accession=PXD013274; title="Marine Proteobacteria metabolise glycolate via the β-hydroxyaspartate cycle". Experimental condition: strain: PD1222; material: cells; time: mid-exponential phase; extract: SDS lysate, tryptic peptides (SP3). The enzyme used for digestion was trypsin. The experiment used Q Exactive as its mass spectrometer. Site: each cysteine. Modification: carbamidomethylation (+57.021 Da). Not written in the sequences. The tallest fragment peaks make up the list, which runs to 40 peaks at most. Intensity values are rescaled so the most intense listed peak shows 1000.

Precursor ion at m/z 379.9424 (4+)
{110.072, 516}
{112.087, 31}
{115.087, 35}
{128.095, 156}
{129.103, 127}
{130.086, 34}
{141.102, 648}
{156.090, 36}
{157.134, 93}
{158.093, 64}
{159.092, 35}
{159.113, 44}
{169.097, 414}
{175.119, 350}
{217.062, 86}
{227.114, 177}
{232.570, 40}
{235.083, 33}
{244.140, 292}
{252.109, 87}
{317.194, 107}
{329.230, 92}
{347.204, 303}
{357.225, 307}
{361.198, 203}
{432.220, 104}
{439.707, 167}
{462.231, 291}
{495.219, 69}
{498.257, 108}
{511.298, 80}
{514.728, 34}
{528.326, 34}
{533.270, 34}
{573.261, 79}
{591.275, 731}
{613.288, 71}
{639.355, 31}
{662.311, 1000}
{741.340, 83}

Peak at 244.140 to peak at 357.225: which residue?
Spacing 113.085 -> leucine or isoleucine (L/I), residue mass 113.084.

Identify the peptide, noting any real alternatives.
SRLPGQHQDHWR, probability 0.99

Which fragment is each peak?
* 110.072 = H immonium
* 175.119 = y1
* 357.225 = b3
* 244.140 = b2
* 361.198 = y2
* 227.114 = b2-NH3
* 439.707 = y6 2+
* 498.257 = y3
* 329.230 = a3
* 741.340 = y5
* 511.298 = b5
* 613.288 = y4
* 495.219 = y7-NH3 2+
* 158.093 = y1-NH3
* 159.092 = W immonium
* 112.087 = R-NH3 immonium
* 639.355 = b6

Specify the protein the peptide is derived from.
Hsp33 protein (Pden_2573, A1B566), residues 175 to 186.